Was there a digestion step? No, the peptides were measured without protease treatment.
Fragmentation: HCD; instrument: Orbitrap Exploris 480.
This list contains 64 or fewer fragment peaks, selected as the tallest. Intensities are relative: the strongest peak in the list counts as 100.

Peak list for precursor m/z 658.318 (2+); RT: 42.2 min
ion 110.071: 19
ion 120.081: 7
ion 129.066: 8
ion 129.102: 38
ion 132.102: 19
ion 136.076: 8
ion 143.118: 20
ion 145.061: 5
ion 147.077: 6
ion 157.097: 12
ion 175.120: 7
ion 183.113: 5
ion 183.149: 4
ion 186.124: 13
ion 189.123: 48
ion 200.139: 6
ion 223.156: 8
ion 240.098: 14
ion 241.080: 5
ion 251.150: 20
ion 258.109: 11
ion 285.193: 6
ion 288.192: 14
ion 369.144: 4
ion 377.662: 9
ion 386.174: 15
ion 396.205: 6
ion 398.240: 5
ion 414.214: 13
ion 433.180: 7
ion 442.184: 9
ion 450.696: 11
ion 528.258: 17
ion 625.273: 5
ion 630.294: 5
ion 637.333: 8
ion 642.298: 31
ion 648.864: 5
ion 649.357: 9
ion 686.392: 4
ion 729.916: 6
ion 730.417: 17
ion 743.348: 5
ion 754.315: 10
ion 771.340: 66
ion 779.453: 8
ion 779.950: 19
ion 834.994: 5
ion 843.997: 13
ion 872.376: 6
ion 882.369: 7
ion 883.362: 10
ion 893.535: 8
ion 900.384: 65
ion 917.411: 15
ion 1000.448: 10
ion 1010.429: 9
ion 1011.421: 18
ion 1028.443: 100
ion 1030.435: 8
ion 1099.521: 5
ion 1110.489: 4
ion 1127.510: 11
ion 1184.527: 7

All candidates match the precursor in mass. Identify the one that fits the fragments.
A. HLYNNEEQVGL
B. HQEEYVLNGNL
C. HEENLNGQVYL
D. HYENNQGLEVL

The peptide is HLYNNEEQVGL (A).

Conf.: confident, 99%
Marked peaks:
| m/z | ion |
|---|---|
| 1028.443 | b8 |
| 771.340 | b6 |
| 900.384 | b7 |
| 189.123 | y2 |
| 129.102 | internal-VG-28 |
| 642.298 | b5 |
| 251.150 | b2 |
| 132.102 | y1 |
| 110.071 | immonium H |
| 1011.421 | b8-17 |
| 528.258 | b4 |
| 386.174 | b6^2 |
| 288.192 | y3 |
| 240.098 | internal-EQ-18 |
| 414.214 | b3 |
| 157.097 | internal-VG |
| 450.696 | b7^2 |
| 1127.510 | b9 |
| 258.109 | internal-EQ |
| 883.362 | b7-17 |
| 1000.448 | a8 |
| 754.315 | b6-17 |
| 442.184 | b7-17^2 |
| 1010.429 | b8-18 |
| 377.662 | b6-17^2 |
| 223.156 | a2 |
| 136.076 | immonium Y |
| 1184.527 | b10 |
| 882.369 | b7-18 |
| 396.205 | b3-18 |
| 1099.521 | a9 |
| 743.348 | a6 |
| 625.273 | b5-17 |
| 398.240 | y4-18 |
| 1110.489 | b9-17 |